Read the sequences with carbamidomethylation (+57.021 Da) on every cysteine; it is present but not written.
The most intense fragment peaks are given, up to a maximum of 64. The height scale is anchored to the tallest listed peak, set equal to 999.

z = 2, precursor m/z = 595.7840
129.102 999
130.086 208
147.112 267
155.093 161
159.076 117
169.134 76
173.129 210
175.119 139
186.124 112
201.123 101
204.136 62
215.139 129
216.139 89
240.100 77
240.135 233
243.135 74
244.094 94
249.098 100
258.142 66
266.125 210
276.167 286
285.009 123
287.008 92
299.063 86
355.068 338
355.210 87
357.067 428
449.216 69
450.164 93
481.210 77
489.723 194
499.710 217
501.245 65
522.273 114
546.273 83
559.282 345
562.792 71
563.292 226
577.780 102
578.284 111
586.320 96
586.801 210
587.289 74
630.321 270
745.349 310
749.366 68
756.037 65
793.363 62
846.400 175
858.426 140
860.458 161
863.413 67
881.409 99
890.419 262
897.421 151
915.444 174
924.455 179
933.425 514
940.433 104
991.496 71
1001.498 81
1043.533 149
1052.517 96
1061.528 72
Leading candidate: GTVSTDAPADTR (prob. 99%)
Formula: C47H79N15O21
Backbone bonds with an ion: 8 of 11
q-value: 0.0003
Measured neutral mass: 1189.553 Da
Stretches of unproven order: G1-T2, P8-D10
Peak annotations: 175.119 (y1 +R), 276.167 (y2 +T), 559.282 (y5 +PAD), 630.321 (y6 +A), 745.349 (y7 +D), 846.400 (y8 +T), 933.425 (y9 +S), 159.076 (b2 +GT), 258.142 (b3 +V), 240.135 (b3-H2O)

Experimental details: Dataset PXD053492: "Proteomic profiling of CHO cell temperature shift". The sample analysed here came from Cricetulus griseus. Experimental condition: strain: CHO-K1 (monoclonal antibody producing); material: cells; medium: SFM-II; treatment: temperature shift to 31 °C. Proteins were subjected to digestion with trypsin. Acquisition: HCD on Orbitrap Eclipse.